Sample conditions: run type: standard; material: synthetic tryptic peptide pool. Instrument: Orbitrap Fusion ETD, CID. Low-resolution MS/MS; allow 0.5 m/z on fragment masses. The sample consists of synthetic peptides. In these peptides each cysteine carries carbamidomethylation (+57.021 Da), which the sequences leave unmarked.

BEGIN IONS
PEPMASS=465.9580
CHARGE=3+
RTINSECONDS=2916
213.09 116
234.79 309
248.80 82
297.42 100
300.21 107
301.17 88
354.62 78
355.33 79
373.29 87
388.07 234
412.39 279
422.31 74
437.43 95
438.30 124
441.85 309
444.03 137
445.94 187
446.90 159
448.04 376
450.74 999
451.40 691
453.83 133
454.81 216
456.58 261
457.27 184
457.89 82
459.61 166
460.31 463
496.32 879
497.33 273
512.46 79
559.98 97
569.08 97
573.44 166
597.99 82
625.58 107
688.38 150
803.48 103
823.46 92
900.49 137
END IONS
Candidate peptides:
  LRLIPDDLSLLK, probability 0.99
Modifications: none
Formula: C64H114N16O18
Calculated monoisotopic mass: 1394.8497 Da
Mass error: +1.8 ppm
Explained intensity: 55%
Bond coverage: 8 of 11
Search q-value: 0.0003
Observed mass: 1394.852 Da
Peptide ends: one end was not made by the enzyme
Identified fragments: {"y8 2+": 450.74, "b4": 496.32, "y4": 460.31, "y8-H2O 2+": 441.85, "b7 2+": 412.39, "b4 isotope": 497.33, "y5": 573.44, "y6": 688.38, "y8": 900.49, "b11 2+": 625.58, "y7": 803.48, "b5 2+": 297.42, "b10-H2O 2+": 559.98, "b10 2+": 569.08, "b7": 823.46, "y3": 373.29, "b4 2+": 248.80, "b9 2+": 512.46, "b6 2+": 354.62, "y11-H2O 3+": 422.31}